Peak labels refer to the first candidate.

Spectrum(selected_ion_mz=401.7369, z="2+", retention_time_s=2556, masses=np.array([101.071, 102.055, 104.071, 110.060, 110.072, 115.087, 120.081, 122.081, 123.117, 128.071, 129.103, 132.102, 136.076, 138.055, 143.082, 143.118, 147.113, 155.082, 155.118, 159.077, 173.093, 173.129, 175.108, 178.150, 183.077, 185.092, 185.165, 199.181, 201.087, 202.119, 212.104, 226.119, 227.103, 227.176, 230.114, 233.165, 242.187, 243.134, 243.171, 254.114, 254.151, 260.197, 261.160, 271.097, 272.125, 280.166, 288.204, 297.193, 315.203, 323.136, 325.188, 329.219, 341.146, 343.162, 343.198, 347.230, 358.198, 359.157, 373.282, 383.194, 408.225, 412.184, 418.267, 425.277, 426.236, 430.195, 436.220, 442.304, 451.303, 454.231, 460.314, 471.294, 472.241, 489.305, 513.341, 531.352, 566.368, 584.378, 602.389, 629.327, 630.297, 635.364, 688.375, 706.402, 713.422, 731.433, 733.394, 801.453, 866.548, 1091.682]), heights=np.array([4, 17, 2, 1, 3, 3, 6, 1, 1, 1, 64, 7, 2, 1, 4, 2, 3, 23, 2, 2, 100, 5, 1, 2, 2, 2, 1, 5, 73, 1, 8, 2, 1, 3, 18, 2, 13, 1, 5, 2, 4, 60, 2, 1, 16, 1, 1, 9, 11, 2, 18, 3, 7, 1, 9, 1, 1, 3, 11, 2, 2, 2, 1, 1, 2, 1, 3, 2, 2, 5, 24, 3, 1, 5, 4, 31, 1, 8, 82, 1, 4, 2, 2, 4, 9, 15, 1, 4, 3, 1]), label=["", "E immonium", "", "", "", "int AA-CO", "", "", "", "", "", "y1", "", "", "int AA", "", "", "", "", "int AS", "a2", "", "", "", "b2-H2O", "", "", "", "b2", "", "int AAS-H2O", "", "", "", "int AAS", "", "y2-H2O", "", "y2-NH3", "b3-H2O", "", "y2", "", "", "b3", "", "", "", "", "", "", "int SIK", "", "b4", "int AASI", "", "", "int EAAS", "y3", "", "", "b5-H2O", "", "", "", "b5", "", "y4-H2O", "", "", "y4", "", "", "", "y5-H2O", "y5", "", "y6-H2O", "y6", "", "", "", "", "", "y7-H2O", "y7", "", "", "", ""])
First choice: AEAASIKI [very strong]
Chemical formula: C35H63N9O12; Monoisotopic mass: 801.4596 Da; Mass error: -0.5 ppm; From protein: Vinculin (VCL, P18206); Position in protein: 1109-1116; Organism: Homo sapiens; Stretches of unproven order: none

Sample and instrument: In terms of species, the sample is from Homo sapiens. Experimental condition: strain: ECN90 beta-cell line; material: pancreatic beta cells; treatment: interferon-alpha; fraction: odd HPLC fractions pool. No protease was added before measurement. The instrument in this experiment was Q Exactive HF.